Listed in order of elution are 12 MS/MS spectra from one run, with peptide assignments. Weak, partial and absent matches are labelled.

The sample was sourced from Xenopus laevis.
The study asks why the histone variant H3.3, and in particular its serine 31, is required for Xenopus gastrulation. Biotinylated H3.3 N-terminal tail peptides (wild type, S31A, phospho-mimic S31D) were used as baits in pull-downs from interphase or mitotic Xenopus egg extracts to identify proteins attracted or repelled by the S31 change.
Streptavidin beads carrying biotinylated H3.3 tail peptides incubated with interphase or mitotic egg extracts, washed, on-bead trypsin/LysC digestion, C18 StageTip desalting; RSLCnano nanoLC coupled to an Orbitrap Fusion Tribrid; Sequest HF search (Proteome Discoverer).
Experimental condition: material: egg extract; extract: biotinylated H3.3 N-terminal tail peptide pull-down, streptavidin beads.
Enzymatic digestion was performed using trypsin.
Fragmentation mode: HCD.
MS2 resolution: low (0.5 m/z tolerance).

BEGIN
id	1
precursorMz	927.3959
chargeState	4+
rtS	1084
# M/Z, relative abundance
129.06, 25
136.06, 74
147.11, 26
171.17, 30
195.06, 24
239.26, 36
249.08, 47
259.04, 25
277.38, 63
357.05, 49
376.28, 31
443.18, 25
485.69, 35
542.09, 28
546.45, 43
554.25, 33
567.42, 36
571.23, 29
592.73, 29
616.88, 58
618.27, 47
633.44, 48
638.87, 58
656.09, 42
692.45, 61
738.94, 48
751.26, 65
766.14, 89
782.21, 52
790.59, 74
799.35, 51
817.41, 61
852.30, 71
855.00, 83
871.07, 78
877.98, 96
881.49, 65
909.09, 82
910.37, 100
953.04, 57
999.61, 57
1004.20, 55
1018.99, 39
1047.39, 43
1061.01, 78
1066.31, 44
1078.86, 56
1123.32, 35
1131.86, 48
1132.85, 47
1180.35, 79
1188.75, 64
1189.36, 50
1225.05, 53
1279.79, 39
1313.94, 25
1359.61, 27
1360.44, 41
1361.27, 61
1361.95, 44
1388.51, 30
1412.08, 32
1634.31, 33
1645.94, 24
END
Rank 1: IYYSEETTGSQAN[+0.9840]DDEEEQKEASNSSELHSAEK, 0.25; alternatively IYYSEETTGSQANDDEEEQ[+0.9840]KEASNSSELHSAEK, 0.20; alternatively IYYSEETTGSQ[+0.9840]ANDDEEEQKEASNSSELHSAEK, 0.15; alternatively IYYSEETTGSQANDDEEEQKEASN[+0.9840]SSELHSAEK, 0.15
These differ only in where the modification sits.
Assigned peaks, taking the likeliest candidate: y_1-H2O 129.06 | Imm-Y 136.06 | y_1 147.11 | a_2 249.08 | y_2-NH3 or b_2-H2O 259.04 | y_5 571.23 | y_29(3+) 1061.01 | y_20(2+) 1131.86 | y_11 1188.75 | y_21(2+) 1189.36 | y_25(2+) or b_24(2+) 1360.44 | y_13 1388.51 | y_30(2+) 1634.31

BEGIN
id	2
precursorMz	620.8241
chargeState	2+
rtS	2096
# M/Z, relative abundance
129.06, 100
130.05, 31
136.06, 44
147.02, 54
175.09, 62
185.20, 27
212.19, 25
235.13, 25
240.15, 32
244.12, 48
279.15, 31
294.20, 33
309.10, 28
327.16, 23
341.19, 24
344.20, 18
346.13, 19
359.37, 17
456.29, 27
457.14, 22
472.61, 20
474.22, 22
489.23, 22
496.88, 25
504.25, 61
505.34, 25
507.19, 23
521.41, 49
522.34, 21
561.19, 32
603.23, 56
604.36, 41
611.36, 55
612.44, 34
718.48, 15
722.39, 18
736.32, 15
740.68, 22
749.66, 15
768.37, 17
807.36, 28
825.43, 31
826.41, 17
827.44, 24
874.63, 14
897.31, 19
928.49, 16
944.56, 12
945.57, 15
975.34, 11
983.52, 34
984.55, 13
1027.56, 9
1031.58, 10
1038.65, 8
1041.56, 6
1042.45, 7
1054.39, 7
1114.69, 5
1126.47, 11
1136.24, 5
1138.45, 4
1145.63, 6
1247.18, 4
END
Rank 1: QQSAGYTPIFK at M+1, 0.99
Assigned peaks: y_1-H2O 129.06 | Imm-Y 136.06 | y_1 147.02 | b_2-NH3 240.15 | y_2 294.20 | b_3-NH3 327.16 | b_3 344.20 | y_4 504.25 | y_4 isotope 505.34 | p-H2O(2+) 611.36 | b_7 736.32 | y_6 768.37 | y_7 825.43 | y_7 isotope 826.41 | b_9-H2O 928.49 | y_9 983.52 | y_9 isotope 984.55

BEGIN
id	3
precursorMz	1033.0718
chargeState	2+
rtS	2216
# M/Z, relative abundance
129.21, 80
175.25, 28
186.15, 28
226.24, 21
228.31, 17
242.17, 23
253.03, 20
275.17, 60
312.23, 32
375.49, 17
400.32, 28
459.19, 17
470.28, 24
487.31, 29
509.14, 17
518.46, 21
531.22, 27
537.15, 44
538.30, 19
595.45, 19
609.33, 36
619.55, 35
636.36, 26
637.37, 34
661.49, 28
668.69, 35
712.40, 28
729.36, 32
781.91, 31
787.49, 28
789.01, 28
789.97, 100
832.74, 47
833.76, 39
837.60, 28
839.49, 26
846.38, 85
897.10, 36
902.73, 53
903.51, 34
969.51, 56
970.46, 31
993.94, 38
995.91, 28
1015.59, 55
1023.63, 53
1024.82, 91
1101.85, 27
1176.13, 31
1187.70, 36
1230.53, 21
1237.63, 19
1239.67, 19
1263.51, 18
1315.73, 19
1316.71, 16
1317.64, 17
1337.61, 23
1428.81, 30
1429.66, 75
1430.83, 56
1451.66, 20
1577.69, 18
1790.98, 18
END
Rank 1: VGKDHVLEDEDVIQ[+0.9840]IVKK, 0.45; alternatively VGKDHVLEDEDVIQIVKK at M+1, 0.45
The 1 Da shift has two readings: isotope or deamidation.
Assigned peaks, taking the likeliest candidate: a_2 or y_1-H2O 129.21 | y_2 275.17 | b_4 400.32 | y_4-NH3 470.28 | y_4 487.31 | a_5 509.14 | b_5 537.15 | b_5 isotope 538.30 | b_6 636.36 | b_12(2+) 668.69 | y_6-NH3 712.40 | y_6 729.36 | b_14(2+) 789.97 | b_15(2+) 846.38 | p-H2O(2+) 1023.63 | p-NH3(2+) 1024.82 | y_10 1187.70 | b_11 1237.63 | y_12 1429.66 | y_12 isotope 1430.83 | b_16 1790.98

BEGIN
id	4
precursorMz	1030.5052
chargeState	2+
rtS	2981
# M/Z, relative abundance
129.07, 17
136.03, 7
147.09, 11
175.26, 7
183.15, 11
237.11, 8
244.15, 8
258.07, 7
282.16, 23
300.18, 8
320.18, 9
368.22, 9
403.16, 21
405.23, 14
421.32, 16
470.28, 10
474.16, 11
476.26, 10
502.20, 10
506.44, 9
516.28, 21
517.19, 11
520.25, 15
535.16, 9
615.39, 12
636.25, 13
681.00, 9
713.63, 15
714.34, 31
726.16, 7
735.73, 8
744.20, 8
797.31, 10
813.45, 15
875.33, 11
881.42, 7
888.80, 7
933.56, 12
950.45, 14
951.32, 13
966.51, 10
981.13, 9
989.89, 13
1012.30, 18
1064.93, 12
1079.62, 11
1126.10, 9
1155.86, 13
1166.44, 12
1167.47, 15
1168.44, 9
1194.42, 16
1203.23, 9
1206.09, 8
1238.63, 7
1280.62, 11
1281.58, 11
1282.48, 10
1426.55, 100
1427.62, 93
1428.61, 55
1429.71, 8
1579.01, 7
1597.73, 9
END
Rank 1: VTVYGIPYSEHSSYSELK at M+1, 0.99
Assigned peaks: y_1-H2O 129.07 | Imm-Y 136.03 | y_1 147.09 | b_2-H2O 183.15 | b_3-H2O 282.16 | b_3 300.18 | y_4 476.26 | b_5-H2O 502.20 | b_5 520.25 | b_6-H2O 615.39 | y_6 726.16 | y_7 813.45 | b_8-H2O 875.33 | y_8 950.45 | y_9 1079.62 | y_10 1166.44 | y_12 1426.55 | y_12 isotope 1427.62

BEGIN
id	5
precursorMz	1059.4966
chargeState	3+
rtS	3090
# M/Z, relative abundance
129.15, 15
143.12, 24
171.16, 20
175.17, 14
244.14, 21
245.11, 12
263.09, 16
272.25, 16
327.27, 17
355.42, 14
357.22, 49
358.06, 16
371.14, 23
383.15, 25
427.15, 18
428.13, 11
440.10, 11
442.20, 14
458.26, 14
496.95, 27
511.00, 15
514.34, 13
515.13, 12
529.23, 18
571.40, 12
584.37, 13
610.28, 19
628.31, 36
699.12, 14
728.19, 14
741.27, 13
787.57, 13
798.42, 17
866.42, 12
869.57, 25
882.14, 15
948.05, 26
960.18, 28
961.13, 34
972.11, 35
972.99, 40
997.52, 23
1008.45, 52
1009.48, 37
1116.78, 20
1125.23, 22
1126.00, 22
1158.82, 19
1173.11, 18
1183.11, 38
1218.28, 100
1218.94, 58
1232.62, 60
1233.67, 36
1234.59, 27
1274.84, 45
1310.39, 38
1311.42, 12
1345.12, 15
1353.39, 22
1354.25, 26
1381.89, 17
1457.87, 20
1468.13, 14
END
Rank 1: AVADISAIADEPAVDAENGETKPCTNQSGSSK at M+1, 0.70; alternatively AVADISAIADEPAVDAEN[+0.9840]GETKPCTNQSGSSK, 0.15
The 1 Da shift has two readings: isotope or deamidation.
Assigned peaks, taking the likeliest candidate: y_1-H2O 129.15 | a_2 143.12 | b_2 171.16 | b_4 357.22 | b_4 isotope 358.06 | b_7-H2O 610.28 | b_7 628.31 | b_8 741.27 | y_17(2+) 869.57 | b_20-H2O(2+) 961.13 | y_10 1008.45 | y_10 isotope 1009.48 | y_22(2+) 1125.23 | y_24(2+) 1218.28 | y_25(2+) 1274.84 | y_26(2+) 1310.39 | y_29(2+) 1468.13

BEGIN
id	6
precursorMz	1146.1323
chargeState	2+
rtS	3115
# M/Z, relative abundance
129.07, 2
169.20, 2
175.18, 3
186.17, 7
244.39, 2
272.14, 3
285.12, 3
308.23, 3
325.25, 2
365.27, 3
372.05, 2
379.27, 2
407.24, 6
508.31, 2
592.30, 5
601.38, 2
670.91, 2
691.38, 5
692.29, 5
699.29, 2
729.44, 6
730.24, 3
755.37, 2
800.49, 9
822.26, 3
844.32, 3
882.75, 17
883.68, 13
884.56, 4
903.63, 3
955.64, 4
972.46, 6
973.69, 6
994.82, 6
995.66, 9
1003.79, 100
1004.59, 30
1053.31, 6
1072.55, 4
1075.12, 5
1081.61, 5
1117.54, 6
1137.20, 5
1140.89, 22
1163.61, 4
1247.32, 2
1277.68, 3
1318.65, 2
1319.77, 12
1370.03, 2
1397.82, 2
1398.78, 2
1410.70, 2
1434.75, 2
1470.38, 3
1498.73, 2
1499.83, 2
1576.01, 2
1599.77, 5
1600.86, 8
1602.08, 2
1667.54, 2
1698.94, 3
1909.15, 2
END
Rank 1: GQVPPLVTTNVLVKDQGNASPR at M+1, 0.99
Assigned peaks: y_1 175.18 | b_2 186.17 | y_2 272.14 | b_3 285.12 | b_4-NH3 365.27 | b_6 592.30 | y_6 601.38 | b_7 691.38 | y_7 729.44 | y_15(2+) 800.49 | y_8 844.32 | y_9 972.46 | y_19(2+) 1003.79 | y_20(2+) 1053.31 | b_13 1318.65 | y_14 1498.73 | y_14 isotope 1499.83 | y_15 1599.77 | y_16 1698.94 | y_18 1909.15

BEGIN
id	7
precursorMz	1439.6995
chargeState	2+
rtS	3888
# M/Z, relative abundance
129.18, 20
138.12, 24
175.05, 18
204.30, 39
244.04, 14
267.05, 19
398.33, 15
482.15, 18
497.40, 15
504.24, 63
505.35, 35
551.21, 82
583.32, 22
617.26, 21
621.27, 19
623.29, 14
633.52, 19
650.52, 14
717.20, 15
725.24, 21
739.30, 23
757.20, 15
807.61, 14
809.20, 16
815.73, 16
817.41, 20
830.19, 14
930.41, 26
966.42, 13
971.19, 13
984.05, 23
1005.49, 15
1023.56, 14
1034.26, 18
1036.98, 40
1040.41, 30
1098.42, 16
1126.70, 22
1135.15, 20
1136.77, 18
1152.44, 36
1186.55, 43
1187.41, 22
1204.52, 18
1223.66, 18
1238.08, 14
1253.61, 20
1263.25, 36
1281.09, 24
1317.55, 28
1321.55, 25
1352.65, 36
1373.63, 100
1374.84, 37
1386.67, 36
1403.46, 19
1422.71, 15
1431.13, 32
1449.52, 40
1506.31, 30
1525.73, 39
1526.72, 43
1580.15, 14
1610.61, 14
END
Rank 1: EHQSENGQEISLPELPSGQTVIGQDGK at M+1, 0.98
Assigned peaks: b_2 267.05 | b_4 482.15 | y_5 504.24 | y_6 617.26 | y_13(2+) 650.52 | b_6 725.24 | y_8 817.41 | b_10 1152.44 | y_12 1186.55 | y_12 isotope 1187.41 | b_12 1352.65 | p-NH3(2+) 1431.13 | b_13 1449.52 | y_15 1525.73 | y_15 isotope 1526.72

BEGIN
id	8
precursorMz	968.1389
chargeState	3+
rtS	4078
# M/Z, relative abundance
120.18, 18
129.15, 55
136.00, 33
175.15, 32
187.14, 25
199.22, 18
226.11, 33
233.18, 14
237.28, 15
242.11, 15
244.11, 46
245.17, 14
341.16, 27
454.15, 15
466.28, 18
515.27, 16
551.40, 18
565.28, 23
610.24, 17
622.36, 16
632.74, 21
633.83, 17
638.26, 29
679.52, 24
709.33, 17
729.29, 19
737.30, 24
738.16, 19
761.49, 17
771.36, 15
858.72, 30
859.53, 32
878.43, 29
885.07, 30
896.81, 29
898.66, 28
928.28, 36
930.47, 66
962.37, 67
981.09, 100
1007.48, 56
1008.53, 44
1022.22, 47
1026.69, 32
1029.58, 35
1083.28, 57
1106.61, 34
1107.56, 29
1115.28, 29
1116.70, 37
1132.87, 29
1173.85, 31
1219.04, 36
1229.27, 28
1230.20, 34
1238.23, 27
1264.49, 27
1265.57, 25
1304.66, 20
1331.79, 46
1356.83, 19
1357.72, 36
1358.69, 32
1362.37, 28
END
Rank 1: LTNDGHVLDSETYVGGHVEALESGVFR at M+1, 0.90
Assigned peaks: Imm-F 120.18 | Imm-Y 136.00 | y_1 175.15 | a_2 187.14 | y_5 565.28 | a_6 610.24 | y_11(2+) 622.36 | b_6 638.26 | y_13(2+) 679.52 | a_7 709.33 | y_14(2+) 729.29 | b_7 737.30 | y_24(3+) 858.72 | y_8 878.43 | y_25(3+) 896.81 | b_17(2+) 898.66 | y_26(3+) 930.47 | y_9 1007.48 | y_9 isotope 1008.53 | y_19(2+) 1026.69 | y_20(2+) 1083.28 | y_10 1106.61 | y_10 isotope 1107.56 | y_21(2+) 1132.87 | b_12-H2O 1264.49 | b_12-H2O isotope 1265.57 | y_13 1357.72 | y_13 isotope 1358.69

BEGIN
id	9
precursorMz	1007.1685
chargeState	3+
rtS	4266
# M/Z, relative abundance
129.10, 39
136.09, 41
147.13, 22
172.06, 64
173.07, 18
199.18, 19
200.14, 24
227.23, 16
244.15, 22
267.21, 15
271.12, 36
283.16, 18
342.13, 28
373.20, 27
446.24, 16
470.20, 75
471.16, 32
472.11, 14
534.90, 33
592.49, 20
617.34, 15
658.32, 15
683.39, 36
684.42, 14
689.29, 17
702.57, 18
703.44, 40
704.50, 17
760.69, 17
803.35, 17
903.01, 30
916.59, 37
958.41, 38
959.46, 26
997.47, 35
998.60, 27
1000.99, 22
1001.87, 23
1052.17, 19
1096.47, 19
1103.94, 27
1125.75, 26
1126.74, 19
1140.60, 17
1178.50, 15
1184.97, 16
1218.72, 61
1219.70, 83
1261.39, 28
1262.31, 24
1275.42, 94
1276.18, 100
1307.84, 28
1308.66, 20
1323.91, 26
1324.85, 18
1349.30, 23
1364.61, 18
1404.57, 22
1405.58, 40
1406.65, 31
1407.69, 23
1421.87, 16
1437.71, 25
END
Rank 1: GRPITMFIPSDVENYDDVRTELPPEK at M+1, 0.90
Assigned peaks: y_1-H2O 129.10 | Imm-Y 136.09 | y_1 147.13 | a_3 283.16 | y_3 373.20 | y_4 470.20 | y_4 isotope 471.16 | y_9(2+) 534.90 | y_10(2+) 592.49 | b_12(2+) 658.32 | b_7 803.35 | b_8 916.59 | b_25(3+) 958.41 | p-H2O(3+) 1000.99 | y_18(2+) 1052.17 | b_19(2+) 1103.94 | b_21(2+) 1218.72 | b_22(2+) 1275.42 | b_23(2+) 1323.91

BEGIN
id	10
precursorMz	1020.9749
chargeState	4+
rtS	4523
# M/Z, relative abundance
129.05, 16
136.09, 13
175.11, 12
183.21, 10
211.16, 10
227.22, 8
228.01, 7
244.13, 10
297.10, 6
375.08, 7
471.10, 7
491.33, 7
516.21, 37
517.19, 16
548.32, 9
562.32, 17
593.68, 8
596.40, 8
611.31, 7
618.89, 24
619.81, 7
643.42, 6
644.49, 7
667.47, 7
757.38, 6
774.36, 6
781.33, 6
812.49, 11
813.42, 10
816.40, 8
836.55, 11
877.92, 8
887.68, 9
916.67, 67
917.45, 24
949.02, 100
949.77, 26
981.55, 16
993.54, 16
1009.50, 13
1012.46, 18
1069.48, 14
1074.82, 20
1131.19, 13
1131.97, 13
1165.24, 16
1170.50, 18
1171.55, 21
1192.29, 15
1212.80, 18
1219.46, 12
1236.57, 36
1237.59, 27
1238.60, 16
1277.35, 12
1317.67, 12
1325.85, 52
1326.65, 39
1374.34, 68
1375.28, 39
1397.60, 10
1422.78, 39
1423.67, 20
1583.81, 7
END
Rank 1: LPLPGHEQSYNPPPEYLMSEEERLAWEQQDPEDR at M+1, 0.85
Assigned peaks: Imm-Y 136.09 | y_1 175.11 | a_2 183.21 | b_2 211.16 | y_4 516.21 | y_4 isotope 517.19 | b_11(2+) 618.89 | b_12(2+) 667.47 | y_13(2+) 836.55 | y_22(3+) 916.67 | y_23(3+) 949.02 | y_17(2+) 1074.82 | y_18(2+) 1131.19 | y_19(2+) 1212.80 | b_11-NH3 1219.46 | b_11 1236.57 | b_11 isotope 1237.59 | y_20(2+) 1277.35 | y_21(2+) 1325.85 | y_22(2+) 1374.34 | y_23(2+) 1422.78

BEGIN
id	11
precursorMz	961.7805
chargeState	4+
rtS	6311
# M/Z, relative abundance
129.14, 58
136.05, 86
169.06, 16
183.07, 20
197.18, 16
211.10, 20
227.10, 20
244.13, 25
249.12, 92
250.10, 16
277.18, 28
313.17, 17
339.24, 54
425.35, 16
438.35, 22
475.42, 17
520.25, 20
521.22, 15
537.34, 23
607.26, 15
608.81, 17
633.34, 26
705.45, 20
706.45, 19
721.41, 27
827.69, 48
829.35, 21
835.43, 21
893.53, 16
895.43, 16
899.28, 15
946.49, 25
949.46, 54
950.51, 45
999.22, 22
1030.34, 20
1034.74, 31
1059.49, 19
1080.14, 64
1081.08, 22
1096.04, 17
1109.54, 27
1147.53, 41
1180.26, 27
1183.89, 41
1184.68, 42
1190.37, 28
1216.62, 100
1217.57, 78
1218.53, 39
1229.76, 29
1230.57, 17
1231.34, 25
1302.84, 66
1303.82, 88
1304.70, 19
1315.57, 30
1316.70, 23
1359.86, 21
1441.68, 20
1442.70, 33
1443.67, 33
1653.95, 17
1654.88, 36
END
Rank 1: LYQDSPGVEHIPVVQIDLSVPLKVPGLPISDQYVK at M+1, 0.90
Assigned peaks: y_1-H2O 129.14 | Imm-Y 136.05 | a_2 249.12 | b_2 277.18 | y_8(2+) 475.42 | b_4 520.25 | y_4 537.34 | b_5 607.26 | y_11(2+) 608.81 | y_6-H2O 721.41 | y_15(2+) 827.69 | y_7-NH3 835.43 | y_8 949.46 | y_19(2+) 1034.74 | b_20(2+) 1096.04 | b_10-NH3 1109.54 | y_11 1216.62 | y_11 isotope 1217.57 | y_24(2+) 1302.84 | y_12 1315.57 | y_12 isotope 1316.70 | y_13 1443.67 | y_15 or b_31(2+) 1653.95

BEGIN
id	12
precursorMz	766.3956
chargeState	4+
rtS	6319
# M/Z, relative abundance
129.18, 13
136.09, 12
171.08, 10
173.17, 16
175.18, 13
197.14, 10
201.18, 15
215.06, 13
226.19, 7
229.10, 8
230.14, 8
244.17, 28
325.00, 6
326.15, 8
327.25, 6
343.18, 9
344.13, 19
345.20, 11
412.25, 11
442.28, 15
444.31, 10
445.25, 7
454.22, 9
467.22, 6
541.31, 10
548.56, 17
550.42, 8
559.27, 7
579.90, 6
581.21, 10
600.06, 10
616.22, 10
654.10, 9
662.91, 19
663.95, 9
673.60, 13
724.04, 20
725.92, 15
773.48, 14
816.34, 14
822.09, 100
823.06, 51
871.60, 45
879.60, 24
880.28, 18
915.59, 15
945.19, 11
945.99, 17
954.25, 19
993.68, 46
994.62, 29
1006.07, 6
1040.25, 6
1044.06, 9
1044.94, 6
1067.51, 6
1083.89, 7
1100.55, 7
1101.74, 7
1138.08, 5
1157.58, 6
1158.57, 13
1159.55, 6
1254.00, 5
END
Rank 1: ELTQSITSDTPMDPVTFIQTLPSDLRR at M+1, 0.99
Assigned peaks: y_1 175.18 | a_2 215.06 | b_3-H2O 326.15 | b_3 344.13 | y_3 444.31 | b_4-H2O 454.22 | b_5-H2O or y_4-H2O 541.31 | y_14(3+) 548.56 | y_10(2+) 600.06 | y_17(3+) 662.91 | y_11(2+) 673.60 | y_12(2+) 724.04 | b_7 or y_13(2+) 773.48 | y_14(2+) 822.09 | y_15(2+) 879.60 | y_16(2+) 945.19 | y_17(2+) 993.68 | y_18(2+) or b_19-H2O(2+) 1044.06 | y_9-H2O 1067.51